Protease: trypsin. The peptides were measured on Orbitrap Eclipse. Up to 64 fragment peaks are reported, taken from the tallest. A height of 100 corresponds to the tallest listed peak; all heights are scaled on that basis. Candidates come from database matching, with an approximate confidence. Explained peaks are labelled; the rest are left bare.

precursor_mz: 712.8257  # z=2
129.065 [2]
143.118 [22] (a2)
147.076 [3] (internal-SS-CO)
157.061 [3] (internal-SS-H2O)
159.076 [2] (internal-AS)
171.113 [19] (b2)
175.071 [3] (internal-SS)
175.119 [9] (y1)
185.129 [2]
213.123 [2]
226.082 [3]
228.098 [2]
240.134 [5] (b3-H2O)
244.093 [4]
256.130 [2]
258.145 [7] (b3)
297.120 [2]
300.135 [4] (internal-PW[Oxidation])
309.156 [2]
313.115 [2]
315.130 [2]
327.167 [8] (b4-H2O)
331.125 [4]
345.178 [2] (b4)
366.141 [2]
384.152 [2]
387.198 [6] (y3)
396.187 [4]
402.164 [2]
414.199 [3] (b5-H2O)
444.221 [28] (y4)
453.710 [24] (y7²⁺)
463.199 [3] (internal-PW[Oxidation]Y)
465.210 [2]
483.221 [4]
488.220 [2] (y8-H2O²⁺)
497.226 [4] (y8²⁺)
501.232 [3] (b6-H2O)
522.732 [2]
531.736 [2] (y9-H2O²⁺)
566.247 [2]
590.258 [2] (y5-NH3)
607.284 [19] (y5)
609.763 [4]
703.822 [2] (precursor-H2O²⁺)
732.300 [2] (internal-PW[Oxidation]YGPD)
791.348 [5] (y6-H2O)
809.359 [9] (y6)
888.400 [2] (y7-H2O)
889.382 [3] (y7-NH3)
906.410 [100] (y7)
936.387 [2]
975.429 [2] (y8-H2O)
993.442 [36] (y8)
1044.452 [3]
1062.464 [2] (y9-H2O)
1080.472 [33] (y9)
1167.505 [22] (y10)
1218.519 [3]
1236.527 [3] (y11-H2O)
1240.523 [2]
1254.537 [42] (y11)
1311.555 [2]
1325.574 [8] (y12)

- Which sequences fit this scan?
  1. VASSSSPW[Oxidation]YGPDR, probability 90%

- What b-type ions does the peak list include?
  b2, b3 and b4.

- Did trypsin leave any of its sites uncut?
  No missed sites.

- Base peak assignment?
  The identity of the m/z 906.410 peak is y7: the last 7 residues (PWYGPDR), charge 1+.

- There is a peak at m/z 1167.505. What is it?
  Assignment for m/z 1167.505: y10, i.e. the last 10 residues (SSSPWYGPDR), charge 1+.